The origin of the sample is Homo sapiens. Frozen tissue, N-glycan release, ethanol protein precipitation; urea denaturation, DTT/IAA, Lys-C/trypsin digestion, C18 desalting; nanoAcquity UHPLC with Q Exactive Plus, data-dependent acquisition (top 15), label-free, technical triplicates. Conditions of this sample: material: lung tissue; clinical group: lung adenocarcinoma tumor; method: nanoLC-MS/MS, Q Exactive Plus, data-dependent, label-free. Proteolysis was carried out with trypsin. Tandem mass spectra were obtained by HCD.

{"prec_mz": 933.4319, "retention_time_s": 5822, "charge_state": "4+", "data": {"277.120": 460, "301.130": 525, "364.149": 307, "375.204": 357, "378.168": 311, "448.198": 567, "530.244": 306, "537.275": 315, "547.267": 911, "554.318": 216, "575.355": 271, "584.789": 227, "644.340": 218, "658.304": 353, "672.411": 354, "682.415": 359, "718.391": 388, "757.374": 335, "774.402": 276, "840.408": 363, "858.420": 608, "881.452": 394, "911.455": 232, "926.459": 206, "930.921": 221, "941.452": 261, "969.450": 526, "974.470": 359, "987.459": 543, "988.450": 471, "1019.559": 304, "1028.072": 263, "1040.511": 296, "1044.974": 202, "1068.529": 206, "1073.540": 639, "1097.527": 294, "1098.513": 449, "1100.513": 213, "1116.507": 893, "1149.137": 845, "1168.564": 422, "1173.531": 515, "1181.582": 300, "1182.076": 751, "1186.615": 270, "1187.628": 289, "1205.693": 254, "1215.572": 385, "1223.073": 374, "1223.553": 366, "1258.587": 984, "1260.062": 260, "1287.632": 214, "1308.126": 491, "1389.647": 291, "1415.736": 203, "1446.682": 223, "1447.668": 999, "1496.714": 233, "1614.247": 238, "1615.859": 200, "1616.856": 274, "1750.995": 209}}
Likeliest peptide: NIFESFVDYVAVEQLDGDNKYDAGEHGLQEAEK via the M+1 peak 0.60 or N[Deamidated]IFESFVDYVAVEQLDGDNKYDAGEHGLQEAEK 0.30
Protein match: Ubiquitin carboxyl-terminal hydrolase 7 (USP7, Q93009)
Observed mass: 3729.698 Da (M+1 peak)
Fragment matches (best match):
  364.149 int. FES
  375.204 b3
  378.168 int. VDY
  584.789 y11++
  757.374 y7-NH3
  774.402 y7
  911.455 y8
  930.921 y17++
  988.450 y18++
  1040.511 y9
  1044.974 y19++
  1097.527 y10
  1100.513 y20-NH3++
  1168.564 y11
  1173.531 y21++
  1215.572 b21-NH3++
  1223.073 y22++
  1258.587 y23++
  1308.126 y24++
  1389.647 y25++
  1496.714 y27++